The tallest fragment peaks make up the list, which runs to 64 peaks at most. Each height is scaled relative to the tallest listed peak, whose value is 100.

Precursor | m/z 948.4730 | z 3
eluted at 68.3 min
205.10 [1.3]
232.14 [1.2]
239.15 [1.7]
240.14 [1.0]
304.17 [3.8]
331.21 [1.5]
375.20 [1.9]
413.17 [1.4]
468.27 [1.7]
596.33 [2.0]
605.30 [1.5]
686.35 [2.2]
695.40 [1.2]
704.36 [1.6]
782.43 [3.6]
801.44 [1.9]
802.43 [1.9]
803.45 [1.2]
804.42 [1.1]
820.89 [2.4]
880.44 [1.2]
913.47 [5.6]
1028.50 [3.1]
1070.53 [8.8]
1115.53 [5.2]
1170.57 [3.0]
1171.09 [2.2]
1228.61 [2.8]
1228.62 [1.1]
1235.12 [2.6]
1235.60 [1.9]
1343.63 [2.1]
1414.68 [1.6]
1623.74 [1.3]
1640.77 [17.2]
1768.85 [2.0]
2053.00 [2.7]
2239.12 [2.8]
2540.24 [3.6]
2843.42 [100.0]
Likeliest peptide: GFVAETVSGVQKPEADLSDMSVQHVGR (very high)
Elemental formula: C121H195N35O42S; Intensity explained: 93%; Backbone bonds with an ion: 21 of 26; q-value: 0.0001; Order taken from the database: G1-F2, G9-Q11, P13-E14, G26-R27
Peaks accounted for:
m/z 205.10: b(2)
m/z 232.14: y(2)
m/z 304.17: b(3)
m/z 331.21: y(3)
m/z 375.20: b(4)
m/z 413.17: int(PEAD)
m/z 468.27: y(4)
m/z 596.33: y(5)
m/z 605.30: b(6)
m/z 686.35: b(7)-H2O
m/z 695.40: y(6)
m/z 704.36: b(7)
m/z 782.43: y(7)
m/z 820.89: y(15)^2+
m/z 880.44: y(25)^3+
m/z 913.47: y(8)
m/z 1028.50: y(9)
m/z 1070.53: y(20)^2+
m/z 1115.53: y(10)
m/z 1170.57: y(22)^2+
m/z 1228.61: y(11)
m/z 1235.12: y(23)^2+
m/z 1343.63: y(12)
m/z 1414.68: y(13)
m/z 1623.74: y(15)-NH3
m/z 1640.77: y(15)
m/z 1768.85: y(16)
m/z 2053.00: y(19)
m/z 2239.12: y(21)
m/z 2540.24: y(24)
m/z 2843.42: p

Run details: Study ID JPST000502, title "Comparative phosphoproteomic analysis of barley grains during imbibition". Sample details: organism: Hordeum vulgare; strain: Golden Promise; material: embryo; extract: phosphopeptide enrichment (HAMMOC, titania). Digest: trypsin. MS instrument: TripleTOF 5600.